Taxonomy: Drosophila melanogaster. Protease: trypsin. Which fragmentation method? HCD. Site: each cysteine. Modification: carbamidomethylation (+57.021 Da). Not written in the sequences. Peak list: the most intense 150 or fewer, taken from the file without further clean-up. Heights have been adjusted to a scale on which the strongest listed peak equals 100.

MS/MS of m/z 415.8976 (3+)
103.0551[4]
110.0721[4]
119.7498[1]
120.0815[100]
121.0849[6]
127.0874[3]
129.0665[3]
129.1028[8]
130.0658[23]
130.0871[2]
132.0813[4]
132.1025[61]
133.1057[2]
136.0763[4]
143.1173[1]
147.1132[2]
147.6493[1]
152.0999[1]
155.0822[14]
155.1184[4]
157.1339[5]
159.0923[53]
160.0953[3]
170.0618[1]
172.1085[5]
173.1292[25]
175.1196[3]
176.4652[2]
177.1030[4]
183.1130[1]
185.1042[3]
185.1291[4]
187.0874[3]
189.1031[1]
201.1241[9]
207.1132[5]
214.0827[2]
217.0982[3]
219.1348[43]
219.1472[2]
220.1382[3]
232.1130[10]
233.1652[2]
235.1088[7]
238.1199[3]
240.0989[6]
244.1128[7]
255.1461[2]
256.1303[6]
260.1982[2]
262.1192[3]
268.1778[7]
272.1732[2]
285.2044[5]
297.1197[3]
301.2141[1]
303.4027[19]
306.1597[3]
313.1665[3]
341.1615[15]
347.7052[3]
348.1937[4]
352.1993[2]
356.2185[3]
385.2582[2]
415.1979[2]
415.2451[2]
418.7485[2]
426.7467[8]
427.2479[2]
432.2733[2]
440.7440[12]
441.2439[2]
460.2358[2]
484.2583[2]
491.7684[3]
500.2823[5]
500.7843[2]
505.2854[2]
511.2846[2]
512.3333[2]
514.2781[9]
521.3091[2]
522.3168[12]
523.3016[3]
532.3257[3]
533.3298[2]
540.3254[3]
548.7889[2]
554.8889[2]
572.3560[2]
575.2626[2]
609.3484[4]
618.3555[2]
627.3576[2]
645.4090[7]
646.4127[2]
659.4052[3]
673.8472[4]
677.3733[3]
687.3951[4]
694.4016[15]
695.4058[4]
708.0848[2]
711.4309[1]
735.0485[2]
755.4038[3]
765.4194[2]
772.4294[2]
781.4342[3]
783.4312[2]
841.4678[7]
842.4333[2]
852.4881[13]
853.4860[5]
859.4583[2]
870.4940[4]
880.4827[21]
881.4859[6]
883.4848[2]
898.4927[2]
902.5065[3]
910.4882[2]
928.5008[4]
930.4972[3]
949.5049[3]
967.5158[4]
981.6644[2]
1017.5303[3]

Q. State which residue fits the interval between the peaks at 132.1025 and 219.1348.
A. It works out to 87.0323, which fits serine (S) (residue mass 87.0320).

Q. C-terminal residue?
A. Leucine or isoleucine, L/I.

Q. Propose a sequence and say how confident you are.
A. KRPGTPGWFSI
Confidence: confident, 99%
Also possible: none

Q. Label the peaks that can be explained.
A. 132.1025 = y1 +I; 219.1348 = y2 +S; 285.2044 = b2 +KR; 540.3254 = b5 +PGT; 694.4016 = b7 +PG; 347.7052 = b7++; 880.4827 = b8 +W; 440.7440 = b8++; 514.2781 = b9++ +F; 201.1241 = y2-H2O; 348.1937 = y3-H2O; 268.1778 = b2-NH3; 522.3168 = b5-H2O; 523.3016 = b5-NH3; 677.3733 = b7-NH3; 548.7889 = b10-H2O++; 512.3333 = a5; 852.4881 = a8; 127.0874 = internal-PG-CO; 155.0822 = internal-PG; 207.1132 = internal-FS-CO; 217.0982 = internal-FS-H2O; 235.1088 = internal-FS; 238.1199 = internal-PGT-H2O; 256.1303 = internal-PGT; 341.1615 = internal-PGW; 575.2626 = internal-PGWFS; 120.0815 = F immonium; 159.0923 = W immonium; 121.0849 = F immonium 13C; 133.1057 = y1 13C; 160.0953 = W immonium 13C; 220.1382 = y2 13C; 441.2439 = b8++ 13C; 695.4058 = b7 13C; 853.4860 = a8 13C; 881.4859 = b8 13C

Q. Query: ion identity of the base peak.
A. What appears at m/z 120.0815 is F immonium, namely the immonium ion of phenylalanine.

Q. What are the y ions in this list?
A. y1 and y2.

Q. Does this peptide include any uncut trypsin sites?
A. 1 missed, following K1.

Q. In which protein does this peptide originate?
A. Large ribosomal subunit protein uL23m (mRpL23, Q9W021), residues 140 to 150.